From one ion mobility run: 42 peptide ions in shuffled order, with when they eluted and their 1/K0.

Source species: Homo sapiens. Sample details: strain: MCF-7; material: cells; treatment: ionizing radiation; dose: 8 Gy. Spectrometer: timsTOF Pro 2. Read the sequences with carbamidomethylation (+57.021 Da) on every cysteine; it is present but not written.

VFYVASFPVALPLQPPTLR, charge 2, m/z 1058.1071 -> 1/K0 1.269, RT 84.9 min
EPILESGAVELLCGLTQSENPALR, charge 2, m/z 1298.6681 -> 1/K0 1.333, RT 83.6 min
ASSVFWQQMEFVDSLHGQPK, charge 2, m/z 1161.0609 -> 1/K0 1.314, RT 63.5 min
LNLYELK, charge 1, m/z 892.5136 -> 1/K0 1.149, RT 33.3 min
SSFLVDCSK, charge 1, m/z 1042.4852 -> 1/K0 1.093, RT 17.7 min
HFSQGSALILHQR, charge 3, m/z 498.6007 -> 1/K0 0.836, RT 12.4 min
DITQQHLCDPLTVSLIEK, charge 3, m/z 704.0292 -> 1/K0 0.889, RT 58.8 min
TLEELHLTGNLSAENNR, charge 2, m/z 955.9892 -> 1/K0 1.163, RT 33.9 min
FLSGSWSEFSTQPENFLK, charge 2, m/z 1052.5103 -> 1/K0 1.220, RT 72.9 min
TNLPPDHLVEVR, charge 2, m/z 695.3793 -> 1/K0 1.037, RT 24.9 min
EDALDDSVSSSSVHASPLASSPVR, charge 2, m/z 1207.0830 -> 1/K0 1.283, RT 37.2 min
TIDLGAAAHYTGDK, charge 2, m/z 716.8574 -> 1/K0 1.061, RT 23.9 min
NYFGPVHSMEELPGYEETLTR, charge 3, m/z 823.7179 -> 1/K0 0.973, RT 55.9 min
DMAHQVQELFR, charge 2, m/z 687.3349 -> 1/K0 1.002, RT 48.9 min
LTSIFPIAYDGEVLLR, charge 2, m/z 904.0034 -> 1/K0 1.159, RT 80.8 min
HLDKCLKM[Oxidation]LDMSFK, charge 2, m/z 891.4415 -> 1/K0 1.109, RT 49.5 min
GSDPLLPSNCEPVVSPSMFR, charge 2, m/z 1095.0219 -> 1/K0 1.220, RT 64.2 min
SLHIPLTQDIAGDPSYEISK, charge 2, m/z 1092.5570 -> 1/K0 1.234, RT 53.1 min
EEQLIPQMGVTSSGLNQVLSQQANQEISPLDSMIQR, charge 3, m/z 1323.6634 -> 1/K0 1.200, RT 81.7 min
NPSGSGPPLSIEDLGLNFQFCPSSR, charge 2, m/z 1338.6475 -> 1/K0 1.333, RT 80.0 min
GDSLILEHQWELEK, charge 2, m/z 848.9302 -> 1/K0 1.139, RT 43.5 min
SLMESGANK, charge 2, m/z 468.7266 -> 1/K0 0.810, RT 3.3 min
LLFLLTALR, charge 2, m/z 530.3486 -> 1/K0 0.891, RT 78.4 min
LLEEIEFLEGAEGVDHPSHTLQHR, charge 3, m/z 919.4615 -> 1/K0 1.036, RT 52.2 min
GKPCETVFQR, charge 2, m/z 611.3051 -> 1/K0 0.934, RT 7.3 min
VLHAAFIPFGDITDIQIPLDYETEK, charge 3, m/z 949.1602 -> 1/K0 1.080, RT 82.8 min
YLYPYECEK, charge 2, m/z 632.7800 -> 1/K0 0.959, RT 22.1 min
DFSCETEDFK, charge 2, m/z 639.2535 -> 1/K0 0.953, RT 24.4 min
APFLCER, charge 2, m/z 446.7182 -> 1/K0 0.825, RT 15.1 min
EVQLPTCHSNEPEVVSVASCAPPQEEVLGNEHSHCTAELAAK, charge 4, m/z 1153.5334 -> 1/K0 1.185, RT 43.1 min
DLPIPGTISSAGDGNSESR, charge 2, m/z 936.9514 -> 1/K0 1.138, RT 42.8 min
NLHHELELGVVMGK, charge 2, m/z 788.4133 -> 1/K0 1.090, RT 28.2 min
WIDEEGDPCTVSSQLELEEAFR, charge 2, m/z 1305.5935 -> 1/K0 1.319, RT 69.8 min
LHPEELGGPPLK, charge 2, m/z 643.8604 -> 1/K0 0.946, RT 21.0 min
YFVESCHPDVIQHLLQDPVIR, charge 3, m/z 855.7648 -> 1/K0 0.963, RT 63.7 min
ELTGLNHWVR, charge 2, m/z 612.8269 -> 1/K0 0.958, RT 27.5 min
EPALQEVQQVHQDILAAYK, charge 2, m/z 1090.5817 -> 1/K0 1.277, RT 54.4 min
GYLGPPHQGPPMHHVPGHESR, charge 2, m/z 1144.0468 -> 1/K0 1.212, RT 7.6 min
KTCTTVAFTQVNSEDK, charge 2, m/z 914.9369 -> 1/K0 1.118, RT 13.5 min
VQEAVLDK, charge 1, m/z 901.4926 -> 1/K0 1.146, RT 7.8 min
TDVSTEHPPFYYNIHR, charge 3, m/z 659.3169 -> 1/K0 0.874, RT 27.6 min
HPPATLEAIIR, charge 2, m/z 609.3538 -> 1/K0 0.938, RT 28.8 min